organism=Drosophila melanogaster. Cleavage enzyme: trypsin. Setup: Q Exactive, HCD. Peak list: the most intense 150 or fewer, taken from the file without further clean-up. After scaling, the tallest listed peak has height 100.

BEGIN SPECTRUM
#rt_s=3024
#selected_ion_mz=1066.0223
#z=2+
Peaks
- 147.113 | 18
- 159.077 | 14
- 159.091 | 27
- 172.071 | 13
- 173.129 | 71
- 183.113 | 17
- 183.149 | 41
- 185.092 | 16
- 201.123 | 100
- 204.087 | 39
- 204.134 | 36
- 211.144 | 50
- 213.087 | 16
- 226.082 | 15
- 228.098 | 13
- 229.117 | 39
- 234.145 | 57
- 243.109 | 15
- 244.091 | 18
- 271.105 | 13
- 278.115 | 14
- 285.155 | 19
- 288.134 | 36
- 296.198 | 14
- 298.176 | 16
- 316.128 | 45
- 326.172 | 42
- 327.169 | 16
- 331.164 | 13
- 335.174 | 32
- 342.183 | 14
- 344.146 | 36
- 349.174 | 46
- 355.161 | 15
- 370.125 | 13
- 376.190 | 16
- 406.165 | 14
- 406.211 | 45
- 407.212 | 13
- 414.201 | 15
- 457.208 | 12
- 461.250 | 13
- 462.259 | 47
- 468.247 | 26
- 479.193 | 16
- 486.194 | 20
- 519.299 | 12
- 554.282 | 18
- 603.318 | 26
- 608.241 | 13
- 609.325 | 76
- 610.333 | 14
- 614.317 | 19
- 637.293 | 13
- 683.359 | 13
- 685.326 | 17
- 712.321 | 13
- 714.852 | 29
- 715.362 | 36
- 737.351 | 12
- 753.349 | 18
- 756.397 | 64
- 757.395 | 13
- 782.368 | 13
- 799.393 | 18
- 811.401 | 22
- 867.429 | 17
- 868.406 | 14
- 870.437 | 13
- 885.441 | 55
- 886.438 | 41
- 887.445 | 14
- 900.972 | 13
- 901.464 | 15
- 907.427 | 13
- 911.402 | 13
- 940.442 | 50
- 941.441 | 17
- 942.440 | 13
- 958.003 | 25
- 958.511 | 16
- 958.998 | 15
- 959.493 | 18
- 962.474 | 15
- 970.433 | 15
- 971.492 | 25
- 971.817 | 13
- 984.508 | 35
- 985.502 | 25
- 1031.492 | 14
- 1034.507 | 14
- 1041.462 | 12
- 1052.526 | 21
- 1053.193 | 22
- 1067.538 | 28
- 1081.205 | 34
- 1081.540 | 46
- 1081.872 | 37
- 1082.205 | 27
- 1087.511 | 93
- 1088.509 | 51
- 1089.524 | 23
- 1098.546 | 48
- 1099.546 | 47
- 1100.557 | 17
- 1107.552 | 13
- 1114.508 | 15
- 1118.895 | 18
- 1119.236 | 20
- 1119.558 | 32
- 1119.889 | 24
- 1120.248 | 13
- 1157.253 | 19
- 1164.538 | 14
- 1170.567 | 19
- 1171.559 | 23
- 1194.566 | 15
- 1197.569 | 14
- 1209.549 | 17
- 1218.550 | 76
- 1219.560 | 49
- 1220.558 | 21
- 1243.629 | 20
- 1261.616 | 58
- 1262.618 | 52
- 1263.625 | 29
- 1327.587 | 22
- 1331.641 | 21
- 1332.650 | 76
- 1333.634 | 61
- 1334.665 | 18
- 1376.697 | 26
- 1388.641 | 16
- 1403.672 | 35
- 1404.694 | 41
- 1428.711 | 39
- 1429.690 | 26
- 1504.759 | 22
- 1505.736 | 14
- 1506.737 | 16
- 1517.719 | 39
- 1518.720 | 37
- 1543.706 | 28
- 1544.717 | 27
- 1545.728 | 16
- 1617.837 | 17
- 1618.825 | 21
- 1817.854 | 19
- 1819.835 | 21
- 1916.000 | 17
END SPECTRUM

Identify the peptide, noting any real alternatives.
SLIGNENAAYNVEFFLDSK (secure, 99%)

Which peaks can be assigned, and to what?
147.113 [y1+] | 173.129 [a2+] | 183.113 [b2-H2O+] | 201.123 [b2+] | 234.145 [y2+] | 285.155 [internal IGN] | 296.198 [b3-H2O+] | 331.164 [y3-H2O+] | 349.174 [y3+] | 376.190 [internal VEF] | 414.201 [internal IGNE] | 462.259 [y4+] | 468.247 [b5-NH3+] | 609.325 [y5+] | 610.333 [y5+ 13C] | 614.317 [b6+] | 756.397 [y6+] | 757.395 [y6+ 13C] | 782.368 [b8-NH3+] | 799.393 [b8+] | 867.429 [y7-H2O+] | 868.406 [y7-NH3+] | 870.437 [b9+] | 885.441 [y7+] | 886.438 [y7+ 13C] | 887.445 [y7+ 13C2] | 984.508 [y8+] | 985.502 [y8+ 13C] | 1081.540 [y9-NH3+] | 1098.546 [y9+] | 1099.546 [y9+ 13C] | 1100.557 [y9+ 13C2] | 1261.616 [y10+] | 1262.618 [y10+ 13C] | 1263.625 [y10+ 13C2] | 1332.650 [y11+] | 1403.672 [y12+] | 1517.719 [y13+] | 1518.720 [y13+ 13C] | 1817.854 [y16+]

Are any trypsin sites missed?
It has none.

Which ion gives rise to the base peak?
The peak at m/z 201.123 belongs to b2+, i.e. the first 2 residues (SL), charge 1+.